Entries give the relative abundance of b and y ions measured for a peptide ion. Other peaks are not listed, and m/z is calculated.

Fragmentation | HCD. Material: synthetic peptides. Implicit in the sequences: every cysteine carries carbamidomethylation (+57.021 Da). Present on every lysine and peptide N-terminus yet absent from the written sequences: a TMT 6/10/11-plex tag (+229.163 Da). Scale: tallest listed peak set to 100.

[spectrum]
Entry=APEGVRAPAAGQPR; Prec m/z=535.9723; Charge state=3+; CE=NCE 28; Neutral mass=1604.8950
m/e | Int. | label
175.119 | 4.0 | y1
301.207 | 11.0 | b1
348.693 | 5.0 | y7²⁺
384.212 | 4.0 | y8²⁺
420.250 | 25.0 | b6²⁺
455.769 | 10.0 | b7²⁺
527.303 | 41.0 | b3
528.289 | 10.0 | y5
540.307 | 100.0 | y11²⁺
575.333 | 6.0 | b10²⁺
584.324 | 6.0 | b4
603.843 | 5.0 | b11²⁺
653.355 | 22.0 | y13²⁺
667.873 | 38.0 | b12²⁺
683.393 | 3.0 | b5
696.379 | 17.0 | y7
716.399 | 3.0 | b13²⁺
767.416 | 10.0 | y8

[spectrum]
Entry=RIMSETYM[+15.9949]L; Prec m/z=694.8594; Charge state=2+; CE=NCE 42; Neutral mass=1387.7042
m/e | Int. | label
132.102 | 15.0 | y1
279.137 | 26.0 | y2
359.218 | 12.0 | b4²⁺
386.271 | 32.0 | b1
423.739 | 100.0 | b5²⁺
474.263 | 97.0 | b6²⁺
499.355 | 6.0 | b2
555.794 | 47.0 | b7²⁺
629.312 | 2.0 | b8²⁺
630.396 | 9.0 | b3
717.428 | 9.0 | b4
846.471 | 50.0 | b5
947.518 | 47.0 | b6
1110.582 | 16.0 | b7

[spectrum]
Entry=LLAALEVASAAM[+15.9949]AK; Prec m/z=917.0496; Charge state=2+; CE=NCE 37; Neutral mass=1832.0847
m/e | Int. | label
343.254 | 100.0 | b1
376.276 | 46.9 | y1
447.313 | 38.8 | y2
456.338 | 85.7 | b2
527.375 | 91.8 | b3
594.348 | 7.1 | y3
598.413 | 92.9 | b4
665.385 | 8.2 | y4
711.497 | 51.0 | b5
736.422 | 5.1 | y5
823.455 | 10.2 | y6
840.539 | 76.5 | b6
894.492 | 11.2 | y7
939.608 | 36.7 | b7
993.560 | 6.1 | y8
1010.645 | 25.5 | b8
1097.677 | 11.2 | b9
1122.603 | 6.1 | y9
1168.714 | 3.1 | b10
1235.687 | 4.1 | y10
1239.751 | 9.2 | b11
1306.724 | 4.1 | y11
1377.761 | 4.1 | y12
1490.845 | 3.1 | y13

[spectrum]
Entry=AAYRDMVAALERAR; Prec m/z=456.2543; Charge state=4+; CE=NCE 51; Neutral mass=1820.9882
m/e | Int. | label
175.119 | 81.0 | y1
201.632 | 13.0 | y3²⁺
246.156 | 36.0 | y2
266.154 | 4.0 | y4²⁺
301.207 | 67.0 | b1
322.696 | 2.0 | y5²⁺
346.208 | 14.0 | b4²⁺
358.214 | 8.0 | y6²⁺
372.244 | 66.0 | b2
393.733 | 9.0 | y7²⁺
403.722 | 100.0 | b5²⁺
443.267 | 8.0 | y8²⁺
469.242 | 23.0 | b6²⁺
508.787 | 7.0 | y9²⁺
518.776 | 15.0 | b7²⁺
526.287 | 3.0 | b12³⁺
535.308 | 19.0 | b3
554.295 | 11.0 | b8²⁺
715.421 | 3.0 | y6
786.458 | 4.0 | y7

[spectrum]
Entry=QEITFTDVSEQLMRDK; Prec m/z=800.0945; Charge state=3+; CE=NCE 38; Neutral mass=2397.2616
m/e | Int. | label
120.081 | 23.0 | imm. F
358.229 | 53.0 | b1
376.276 | 100.0 | y1
446.268 | 8.0 | y5²⁺
487.271 | 80.0 | b2
491.303 | 29.0 | y2
510.297 | 62.0 | y6²⁺
574.818 | 4.0 | y7²⁺
600.355 | 47.0 | b3
618.334 | 4.0 | y8²⁺
667.869 | 80.0 | y9²⁺
701.403 | 40.0 | b4
775.906 | 6.0 | y11²⁺
778.444 | 10.0 | y4
848.472 | 17.0 | b5
891.528 | 5.0 | y5
899.964 | 23.0 | y13²⁺
956.506 | 14.0 | y14²⁺
1012.004 | 11.0 | b15²⁺
1021.027 | 25.0 | y15²⁺
1064.546 | 44.0 | b7
1163.615 | 7.0 | b8
1235.661 | 8.0 | y8
1334.730 | 7.0 | y9

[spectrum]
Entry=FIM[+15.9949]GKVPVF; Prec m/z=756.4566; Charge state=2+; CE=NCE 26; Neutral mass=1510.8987
m/e | Int. | label
362.207 | 17.0 | y3
377.239 | 15.0 | b1
490.323 | 13.0 | b2
526.322 | 10.0 | b5²⁺
575.857 | 100.0 | b6²⁺
624.383 | 4.0 | b7²⁺
637.358 | 7.0 | b3
673.917 | 90.0 | b8²⁺
875.555 | 11.0 | y6
1022.591 | 12.0 | y7
1051.637 | 5.0 | b5
1135.675 | 12.0 | y8
1150.706 | 24.0 | b6

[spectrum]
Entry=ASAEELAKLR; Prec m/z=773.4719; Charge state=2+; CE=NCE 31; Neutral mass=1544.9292
m/e | Int. | label
175.119 | 95.0 | y1
288.203 | 12.0 | y2
301.207 | 86.0 | b1
388.239 | 33.0 | b2
459.276 | 26.0 | b3
479.816 | 11.0 | y6²⁺
588.319 | 48.0 | b4
623.372 | 8.0 | y9²⁺
629.874 | 20.0 | b8²⁺
645.461 | 15.0 | y3
686.416 | 44.0 | b9²⁺
716.498 | 21.0 | y4
717.362 | 62.0 | b5
829.582 | 65.0 | y5
830.446 | 21.0 | b6
901.483 | 20.0 | b7
958.625 | 42.0 | y6
1087.667 | 31.0 | y7
1158.704 | 33.0 | y8
1245.736 | 100.0 | y9
1258.741 | 37.0 | b8
1371.825 | 62.0 | b9

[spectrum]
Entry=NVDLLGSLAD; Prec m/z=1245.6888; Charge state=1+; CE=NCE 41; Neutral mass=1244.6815
m/e | Int. | label
344.213 | 29.0 | b1
443.282 | 9.0 | b2
558.308 | 100.0 | b3
671.393 | 19.0 | b4
784.477 | 7.0 | b5
841.498 | 7.0 | b6
928.530 | 2.0 | b7

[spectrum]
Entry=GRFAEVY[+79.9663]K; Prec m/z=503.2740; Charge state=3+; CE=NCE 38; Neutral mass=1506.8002
m/e | Int. | label
222.150 | 56.0 | b2²⁺
295.684 | 19.0 | b3²⁺
310.156 | 6.0 | y2²⁺
331.203 | 42.0 | b4²⁺
359.691 | 19.0 | y3²⁺
376.276 | 49.0 | y1
395.724 | 100.0 | b5²⁺
443.293 | 5.0 | b2
445.258 | 22.0 | b6²⁺
566.773 | 12.0 | b7²⁺
590.361 | 2.0 | b3
611.315 | 2.0 | y7²⁺
619.305 | 59.0 | y2
718.374 | 28.0 | y3
790.441 | 6.0 | b5
889.509 | 3.0 | b6
918.453 | 4.0 | y5
1065.522 | 2.0 | y6

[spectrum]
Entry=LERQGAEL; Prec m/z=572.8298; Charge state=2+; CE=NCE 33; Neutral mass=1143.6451
m/e | Int. | label
132.102 | 11.0 | y1
261.145 | 6.0 | y2
343.254 | 13.0 | b1
378.732 | 11.0 | b4²⁺
407.243 | 7.0 | b5²⁺
442.761 | 17.0 | b6²⁺
472.297 | 17.0 | b2
507.283 | 100.0 | b7²⁺
517.262 | 3.0 | y5
628.398 | 11.0 | b3
673.363 | 14.0 | y6
802.405 | 13.0 | y7
813.478 | 2.0 | b5
884.515 | 2.0 | b6
1013.558 | 3.0 | b7

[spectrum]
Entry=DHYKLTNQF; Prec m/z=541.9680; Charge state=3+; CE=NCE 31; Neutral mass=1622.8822
m/e | Int. | label
166.086 | 24.4 | y1
241.632 | 7.3 | b2²⁺
323.163 | 7.3 | b3²⁺
345.197 | 14.6 | b1
482.256 | 41.5 | b2
501.792 | 90.2 | b4²⁺
558.334 | 63.4 | b5²⁺
608.858 | 41.5 | b6²⁺
645.319 | 7.3 | b3
665.880 | 100.0 | b7²⁺
729.909 | 26.8 | b8²⁺